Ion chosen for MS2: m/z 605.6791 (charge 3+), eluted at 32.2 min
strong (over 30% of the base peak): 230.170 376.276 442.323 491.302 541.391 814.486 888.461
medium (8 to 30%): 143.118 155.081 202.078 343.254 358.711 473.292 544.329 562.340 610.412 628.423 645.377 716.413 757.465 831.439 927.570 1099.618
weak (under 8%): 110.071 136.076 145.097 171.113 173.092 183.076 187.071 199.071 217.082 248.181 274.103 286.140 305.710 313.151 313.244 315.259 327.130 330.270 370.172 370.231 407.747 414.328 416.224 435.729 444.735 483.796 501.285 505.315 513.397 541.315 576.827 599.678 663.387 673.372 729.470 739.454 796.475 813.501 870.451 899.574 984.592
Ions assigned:
ion	m/z
y1	376.28
y2	491.30
y3	562.34
y4	663.39
b1	343.25
b2	442.32
b3	541.39
b4	628.42
b5	739.45
b6	796.48
y2-H2O	473.29
y3-H2O	544.33
y4-H2O	645.38
y5-H2O	716.41
y5-H2O++	358.71
y6-H2O	831.44
y6-H2O++	416.22
y7-H2O	888.46
y7-H2O++	444.74
b4-H2O	610.41
a1	315.26
a2	414.33
a3	513.40
p-H2O+++	599.68
internal-GL-CO	143.12
internal-AT-CO	145.10
internal-AT-H2O	155.08
internal-GL	171.11
internal-AT	173.09
internal-DA	187.07
internal-SQ[Ammonia-loss]	199.07
internal-LGD	286.14
intact tag	230.17
Assignment: [TMT6plex]-IVVSQ[Ammonia-loss]GLGDATADK[TMT6plex] (75%)

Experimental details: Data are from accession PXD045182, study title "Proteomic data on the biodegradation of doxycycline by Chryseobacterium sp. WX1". Taxonomy: Chryseobacterium sp. P567. Experimental condition: strain: WX1; material: cells; time: 24 h; medium: doxycycline degradation medium. Digest: trypsin. Acquired on Orbitrap Exploris 480 with HCD.